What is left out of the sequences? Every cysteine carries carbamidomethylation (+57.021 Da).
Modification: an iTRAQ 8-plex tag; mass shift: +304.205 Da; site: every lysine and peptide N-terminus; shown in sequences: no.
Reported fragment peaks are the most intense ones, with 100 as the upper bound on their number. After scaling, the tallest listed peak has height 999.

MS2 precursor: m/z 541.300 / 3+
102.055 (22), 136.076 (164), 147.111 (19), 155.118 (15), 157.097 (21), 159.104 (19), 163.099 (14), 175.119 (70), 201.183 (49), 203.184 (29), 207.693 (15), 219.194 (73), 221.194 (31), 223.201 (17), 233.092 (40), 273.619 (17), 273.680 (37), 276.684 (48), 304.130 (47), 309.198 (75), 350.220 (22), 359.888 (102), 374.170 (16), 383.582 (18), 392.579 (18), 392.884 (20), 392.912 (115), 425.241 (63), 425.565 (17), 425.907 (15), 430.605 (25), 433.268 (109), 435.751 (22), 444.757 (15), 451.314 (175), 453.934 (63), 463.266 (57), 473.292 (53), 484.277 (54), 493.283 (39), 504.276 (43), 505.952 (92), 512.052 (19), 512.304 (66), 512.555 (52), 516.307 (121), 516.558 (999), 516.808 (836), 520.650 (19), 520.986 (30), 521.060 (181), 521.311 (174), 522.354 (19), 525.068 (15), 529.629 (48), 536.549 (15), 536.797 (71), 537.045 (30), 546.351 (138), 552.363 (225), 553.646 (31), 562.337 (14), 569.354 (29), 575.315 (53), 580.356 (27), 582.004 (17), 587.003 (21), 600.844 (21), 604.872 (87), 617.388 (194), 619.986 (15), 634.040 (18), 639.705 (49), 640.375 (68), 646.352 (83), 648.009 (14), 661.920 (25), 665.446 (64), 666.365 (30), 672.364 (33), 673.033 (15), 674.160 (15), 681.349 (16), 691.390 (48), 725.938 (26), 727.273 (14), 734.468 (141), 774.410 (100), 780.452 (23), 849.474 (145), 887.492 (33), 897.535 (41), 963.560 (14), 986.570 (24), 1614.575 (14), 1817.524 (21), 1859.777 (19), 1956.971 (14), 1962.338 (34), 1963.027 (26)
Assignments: -
Peptide: not identified

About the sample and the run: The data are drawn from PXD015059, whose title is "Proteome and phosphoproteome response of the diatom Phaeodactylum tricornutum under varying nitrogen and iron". This sample is of Phaeodactylum tricornutum origin. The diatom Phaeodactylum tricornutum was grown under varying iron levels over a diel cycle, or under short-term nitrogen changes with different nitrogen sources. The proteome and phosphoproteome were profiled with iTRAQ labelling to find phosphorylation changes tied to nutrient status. Measured on LTQ Orbitrap Velos.